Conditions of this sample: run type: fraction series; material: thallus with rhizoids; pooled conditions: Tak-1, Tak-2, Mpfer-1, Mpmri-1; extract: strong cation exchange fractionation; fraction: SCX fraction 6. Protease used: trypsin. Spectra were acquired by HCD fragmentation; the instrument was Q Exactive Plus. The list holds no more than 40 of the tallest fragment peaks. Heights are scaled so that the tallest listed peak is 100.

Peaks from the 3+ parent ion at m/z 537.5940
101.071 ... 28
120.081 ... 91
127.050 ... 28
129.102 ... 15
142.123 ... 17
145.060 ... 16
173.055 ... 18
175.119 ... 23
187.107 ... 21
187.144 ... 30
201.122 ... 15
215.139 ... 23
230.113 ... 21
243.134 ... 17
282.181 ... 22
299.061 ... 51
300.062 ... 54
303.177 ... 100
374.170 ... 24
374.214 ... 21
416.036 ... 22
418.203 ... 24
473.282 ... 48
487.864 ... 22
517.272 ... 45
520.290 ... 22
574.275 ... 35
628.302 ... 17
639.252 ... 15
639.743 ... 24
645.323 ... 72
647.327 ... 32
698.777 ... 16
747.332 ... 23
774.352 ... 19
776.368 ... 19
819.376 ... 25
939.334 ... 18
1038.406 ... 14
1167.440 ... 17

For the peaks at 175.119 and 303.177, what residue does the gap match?
A gap of 128.058 fits glutamine (Q), residue mass 128.059.

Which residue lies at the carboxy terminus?
Residue: arginine (R).

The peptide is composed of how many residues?
It contains 14 residues.

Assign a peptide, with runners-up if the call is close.
GDPNHLNAFQVDQR (prob. 0.99)

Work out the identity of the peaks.
101.071 -> imm(Q) | 120.081 -> imm(F) | 145.060 -> a2 | 173.055 -> b2 | 175.119 -> y1 | 303.177 -> y2 | 418.203 -> y3 | 517.272 -> y4 | 628.302 -> y5-NH3 | 645.323 -> y5 | 647.327 -> internal-PNHLNA | 819.376 -> b8

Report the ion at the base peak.
The signal at m/z 303.177 is annotated y2: the last 2 residues (QR), charge 1+.